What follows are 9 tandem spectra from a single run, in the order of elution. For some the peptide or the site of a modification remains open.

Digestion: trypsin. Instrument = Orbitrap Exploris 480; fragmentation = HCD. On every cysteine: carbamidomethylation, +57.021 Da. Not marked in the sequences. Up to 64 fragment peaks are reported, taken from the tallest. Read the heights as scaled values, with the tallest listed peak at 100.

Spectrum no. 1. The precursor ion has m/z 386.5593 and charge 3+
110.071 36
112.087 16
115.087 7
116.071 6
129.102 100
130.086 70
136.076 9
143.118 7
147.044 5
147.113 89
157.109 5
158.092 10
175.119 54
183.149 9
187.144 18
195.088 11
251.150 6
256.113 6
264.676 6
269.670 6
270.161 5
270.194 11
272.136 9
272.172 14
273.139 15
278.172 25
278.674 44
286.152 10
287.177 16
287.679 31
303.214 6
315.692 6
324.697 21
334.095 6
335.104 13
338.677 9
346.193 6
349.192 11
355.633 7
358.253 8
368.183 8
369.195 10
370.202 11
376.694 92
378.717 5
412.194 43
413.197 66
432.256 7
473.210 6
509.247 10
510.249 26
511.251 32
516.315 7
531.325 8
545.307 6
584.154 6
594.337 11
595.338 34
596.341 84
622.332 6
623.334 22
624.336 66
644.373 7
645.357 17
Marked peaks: 175.12 -> y1, 303.21 -> y2, 432.26 -> y3, 531.33 -> y4, 157.11 -> y1-H2O, 158.09 -> y1-NH3, 112.09 -> Imm-R-NH3
Likeliest peptide: KAINEAVEKR
How sure: 0.55
Runners-up: something else, 0.45

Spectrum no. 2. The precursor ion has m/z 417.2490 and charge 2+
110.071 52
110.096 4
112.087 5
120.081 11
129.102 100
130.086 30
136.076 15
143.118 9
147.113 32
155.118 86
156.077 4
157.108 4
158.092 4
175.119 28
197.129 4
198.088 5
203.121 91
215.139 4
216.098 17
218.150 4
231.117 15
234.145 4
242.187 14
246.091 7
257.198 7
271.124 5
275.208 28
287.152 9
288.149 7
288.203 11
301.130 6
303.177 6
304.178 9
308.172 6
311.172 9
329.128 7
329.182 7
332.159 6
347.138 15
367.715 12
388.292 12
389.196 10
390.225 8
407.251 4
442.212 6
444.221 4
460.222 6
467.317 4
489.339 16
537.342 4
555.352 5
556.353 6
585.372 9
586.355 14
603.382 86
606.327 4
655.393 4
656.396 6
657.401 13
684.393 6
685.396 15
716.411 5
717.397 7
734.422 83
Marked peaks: 147.11 -> y1, 275.21 -> y2, 388.29 -> y3, 489.34 -> y4, 603.38 -> y5, 734.42 -> y6, 367.72 -> y6++, 231.12 -> b2, 129.10 -> y1-H2O, 130.09 -> y1-NH3, 257.20 -> y2-H2O, 585.37 -> y5-H2O, 586.36 -> y5-NH3, 716.41 -> y6-H2O, 717.40 -> y6-NH3, 203.12 -> a2, 197.13 -> int(TL-H2O), 198.09 -> int(NT-H2O), 215.14 -> int(TL), 216.10 -> int(NT), 242.19 -> int(LK), 246.09 -> int(MN), 311.17 -> int(NTL-H2O), 329.13 -> int(MNT-H2O), 329.18 -> int(NTL), 347.14 -> int(MNT), 460.22 -> int(MNTL)
Likeliest peptide: VMNTLKK
How sure: 0.95
Runners-up: none found

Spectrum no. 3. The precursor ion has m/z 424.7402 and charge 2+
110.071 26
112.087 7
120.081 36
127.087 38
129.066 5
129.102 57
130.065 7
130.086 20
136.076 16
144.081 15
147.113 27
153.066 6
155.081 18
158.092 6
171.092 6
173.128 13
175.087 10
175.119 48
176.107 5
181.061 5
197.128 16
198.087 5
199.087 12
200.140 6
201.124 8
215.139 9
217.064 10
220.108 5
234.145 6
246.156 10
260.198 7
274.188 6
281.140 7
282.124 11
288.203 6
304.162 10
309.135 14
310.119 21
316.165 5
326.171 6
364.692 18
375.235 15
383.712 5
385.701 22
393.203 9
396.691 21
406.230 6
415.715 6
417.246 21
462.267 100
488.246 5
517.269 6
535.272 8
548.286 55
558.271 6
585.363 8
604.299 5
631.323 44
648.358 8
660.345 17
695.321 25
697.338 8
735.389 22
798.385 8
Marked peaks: 147.11 -> y1, 234.15 -> y2, 406.23 -> y4, 535.27 -> y5, 648.36 -> y6, 735.39 -> y7, 201.12 -> b2, 129.10 -> y1-H2O, 130.09 -> y1-NH3, 173.13 -> a2
Likeliest peptide: ISIETASK
How sure: 0.95
Runners-up: none found

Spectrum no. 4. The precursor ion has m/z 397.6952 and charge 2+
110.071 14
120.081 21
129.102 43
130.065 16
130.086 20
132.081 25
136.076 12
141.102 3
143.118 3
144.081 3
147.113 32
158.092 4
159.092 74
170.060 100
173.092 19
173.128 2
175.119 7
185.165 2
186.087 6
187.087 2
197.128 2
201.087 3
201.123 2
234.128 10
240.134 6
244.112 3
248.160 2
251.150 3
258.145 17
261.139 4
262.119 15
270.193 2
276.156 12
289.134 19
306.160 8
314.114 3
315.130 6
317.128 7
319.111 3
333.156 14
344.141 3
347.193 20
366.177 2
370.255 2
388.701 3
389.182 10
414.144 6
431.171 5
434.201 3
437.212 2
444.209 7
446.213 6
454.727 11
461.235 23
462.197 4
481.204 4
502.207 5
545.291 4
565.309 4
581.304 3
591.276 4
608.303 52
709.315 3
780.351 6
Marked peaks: -
Likeliest peptide: unknown

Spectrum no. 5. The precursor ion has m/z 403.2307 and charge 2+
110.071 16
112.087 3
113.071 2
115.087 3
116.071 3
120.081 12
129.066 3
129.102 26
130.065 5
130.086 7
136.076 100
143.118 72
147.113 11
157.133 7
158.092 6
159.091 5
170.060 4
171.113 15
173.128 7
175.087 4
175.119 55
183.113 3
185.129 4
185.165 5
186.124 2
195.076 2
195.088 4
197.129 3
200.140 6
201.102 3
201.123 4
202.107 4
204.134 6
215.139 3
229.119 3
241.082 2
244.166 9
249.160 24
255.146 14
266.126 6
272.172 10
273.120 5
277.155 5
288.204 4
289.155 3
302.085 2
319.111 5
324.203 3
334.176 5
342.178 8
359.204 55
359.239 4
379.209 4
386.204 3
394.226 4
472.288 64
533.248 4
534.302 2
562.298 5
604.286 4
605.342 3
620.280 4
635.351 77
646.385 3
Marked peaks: 175.12 -> y1, 272.17 -> y2, 359.20 -> y3, 472.29 -> y4, 635.35 -> y5, 171.11 -> b2, 334.18 -> b3, 158.09 -> y1-NH3, 255.15 -> y2-NH3, 342.18 -> y3-NH3, 143.12 -> a2, 394.23 -> precursor-H2O++, 173.13 -> int(IS-CO), 183.11 -> int(IS-H2O), 201.12 -> int(IS), 249.16 -> int(LY-CO), 277.16 -> int(LY), 112.09 -> Imm-R-NH3, 136.08 -> Imm-Y
Likeliest peptide: GLYISPR
How sure: 0.75
Runners-up: something else, 0.25

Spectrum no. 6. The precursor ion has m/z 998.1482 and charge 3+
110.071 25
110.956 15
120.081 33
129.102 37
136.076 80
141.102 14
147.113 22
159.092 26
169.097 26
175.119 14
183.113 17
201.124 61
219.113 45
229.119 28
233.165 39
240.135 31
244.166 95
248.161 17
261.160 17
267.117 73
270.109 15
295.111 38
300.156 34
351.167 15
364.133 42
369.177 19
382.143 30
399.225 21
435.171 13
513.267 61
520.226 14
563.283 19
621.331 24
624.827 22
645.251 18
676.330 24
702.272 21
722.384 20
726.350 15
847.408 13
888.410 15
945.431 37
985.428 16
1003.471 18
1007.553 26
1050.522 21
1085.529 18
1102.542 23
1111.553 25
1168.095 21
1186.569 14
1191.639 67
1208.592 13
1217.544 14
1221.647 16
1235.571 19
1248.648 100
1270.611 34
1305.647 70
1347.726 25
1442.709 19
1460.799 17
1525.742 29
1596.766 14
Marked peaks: 147.11 -> y1, 244.17 -> y2, 513.27 -> y5, 676.33 -> y6, 888.41 -> y8, 945.43 -> y9, 1217.54 -> y12, 229.12 -> b2, 300.16 -> b3, 1221.65 -> b12, 129.10 -> y1-H2O, 369.18 -> b4-H2O, 201.12 -> a2, 270.11 -> int(GPD), 645.25 -> int(PDYPGD), 110.07 -> Imm-H, 136.08 -> Imm-Y, 159.09 -> Imm-W
Likeliest peptide: EVASLTGEALHLPAWAEGSQGPDYPGDPK
How sure: 0.90
Runners-up: none found

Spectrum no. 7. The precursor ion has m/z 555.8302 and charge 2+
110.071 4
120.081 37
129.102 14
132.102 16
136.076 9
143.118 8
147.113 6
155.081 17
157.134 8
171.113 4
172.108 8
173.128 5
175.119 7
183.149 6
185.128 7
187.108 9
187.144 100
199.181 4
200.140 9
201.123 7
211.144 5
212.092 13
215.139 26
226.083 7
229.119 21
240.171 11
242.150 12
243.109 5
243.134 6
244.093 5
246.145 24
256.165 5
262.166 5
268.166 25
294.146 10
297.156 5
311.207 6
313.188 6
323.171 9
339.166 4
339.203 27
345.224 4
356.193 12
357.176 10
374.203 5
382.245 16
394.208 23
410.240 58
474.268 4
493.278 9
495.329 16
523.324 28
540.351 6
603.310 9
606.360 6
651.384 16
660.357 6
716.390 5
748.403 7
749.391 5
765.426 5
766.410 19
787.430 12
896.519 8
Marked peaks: 132.10 -> y1, 246.15 -> y2, 374.20 -> y3, 896.52 -> y9, 215.14 -> b2, 229.12 -> y2-NH3, 356.19 -> y3-H2O, 357.18 -> y3-NH3, 606.36 -> b7-H2O, 187.14 -> a2, 242.15 -> int(GIA), 256.17 -> int(IAA), 268.17 -> int(LPG), 313.19 -> int(ALQ), 339.20 -> int(PGIA), 410.24 -> int(PGIAA), 523.32 -> int(PGIAAL)
Likeliest peptide: TLPGIAALQNI
How sure: 0.70
Runners-up: something else, 0.30

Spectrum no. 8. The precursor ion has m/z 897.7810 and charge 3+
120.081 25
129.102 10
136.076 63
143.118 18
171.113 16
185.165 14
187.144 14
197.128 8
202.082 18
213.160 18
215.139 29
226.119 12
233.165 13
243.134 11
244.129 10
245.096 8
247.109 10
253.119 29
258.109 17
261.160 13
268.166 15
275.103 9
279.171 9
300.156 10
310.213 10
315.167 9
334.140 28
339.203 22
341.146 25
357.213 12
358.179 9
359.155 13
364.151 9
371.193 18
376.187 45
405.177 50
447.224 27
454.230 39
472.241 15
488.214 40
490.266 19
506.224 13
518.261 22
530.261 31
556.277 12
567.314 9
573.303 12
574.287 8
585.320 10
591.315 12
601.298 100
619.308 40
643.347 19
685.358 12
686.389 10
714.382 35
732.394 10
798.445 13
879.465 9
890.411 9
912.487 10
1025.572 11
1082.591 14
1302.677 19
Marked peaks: -
Likeliest peptide: unassigned

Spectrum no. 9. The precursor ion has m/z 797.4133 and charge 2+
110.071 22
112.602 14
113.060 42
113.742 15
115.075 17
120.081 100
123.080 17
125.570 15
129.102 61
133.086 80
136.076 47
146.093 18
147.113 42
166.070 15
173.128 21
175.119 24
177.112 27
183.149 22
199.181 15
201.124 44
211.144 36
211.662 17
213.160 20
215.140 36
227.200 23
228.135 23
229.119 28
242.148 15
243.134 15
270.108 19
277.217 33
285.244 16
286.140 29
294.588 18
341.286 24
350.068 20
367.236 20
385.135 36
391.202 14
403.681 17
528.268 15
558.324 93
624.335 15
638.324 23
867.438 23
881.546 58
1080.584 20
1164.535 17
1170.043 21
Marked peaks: -
Likeliest peptide: none found